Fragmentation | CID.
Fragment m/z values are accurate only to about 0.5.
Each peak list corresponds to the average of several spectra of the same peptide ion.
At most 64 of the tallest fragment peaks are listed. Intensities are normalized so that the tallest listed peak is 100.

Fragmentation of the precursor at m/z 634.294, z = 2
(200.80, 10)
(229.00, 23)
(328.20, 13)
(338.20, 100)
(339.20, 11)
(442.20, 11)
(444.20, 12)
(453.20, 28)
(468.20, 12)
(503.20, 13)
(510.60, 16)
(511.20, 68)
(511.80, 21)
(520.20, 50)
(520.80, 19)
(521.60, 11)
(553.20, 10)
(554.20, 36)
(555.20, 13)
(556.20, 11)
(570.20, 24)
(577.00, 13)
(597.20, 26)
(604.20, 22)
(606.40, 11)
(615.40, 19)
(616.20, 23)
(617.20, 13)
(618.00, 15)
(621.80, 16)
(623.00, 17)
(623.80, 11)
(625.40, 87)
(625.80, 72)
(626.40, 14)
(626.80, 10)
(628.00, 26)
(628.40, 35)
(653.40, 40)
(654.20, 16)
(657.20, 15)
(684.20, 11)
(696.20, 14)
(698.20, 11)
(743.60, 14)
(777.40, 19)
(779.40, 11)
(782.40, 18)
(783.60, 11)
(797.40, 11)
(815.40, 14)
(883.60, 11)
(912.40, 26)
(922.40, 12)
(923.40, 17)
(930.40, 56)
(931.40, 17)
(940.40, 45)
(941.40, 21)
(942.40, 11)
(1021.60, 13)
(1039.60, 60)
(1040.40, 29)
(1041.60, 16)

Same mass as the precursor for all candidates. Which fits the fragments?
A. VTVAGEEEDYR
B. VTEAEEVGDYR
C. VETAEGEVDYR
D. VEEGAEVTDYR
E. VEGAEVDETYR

Chosen: D (VEEGAEVTDYR).

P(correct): 0.99
Peaks accounted for: [(338.20, "y2"), (453.20, "y3"), (554.20, "y4"), (653.40, "y5"), (782.40, "y6"), (1039.60, "y9"), (520.20, "y9^2"), (229.00, "b2"), (615.40, "b6"), (815.40, "b8"), (930.40, "b9"), (468.20, "b5-18"), (597.20, "b6-18"), (797.40, "b8-18"), (912.40, "b9-18"), (625.40, "prec-18^2"), (555.20, "y4 13C"), (783.60, "y6 13C"), (931.40, "b9 13C"), (1040.40, "y9 13C")]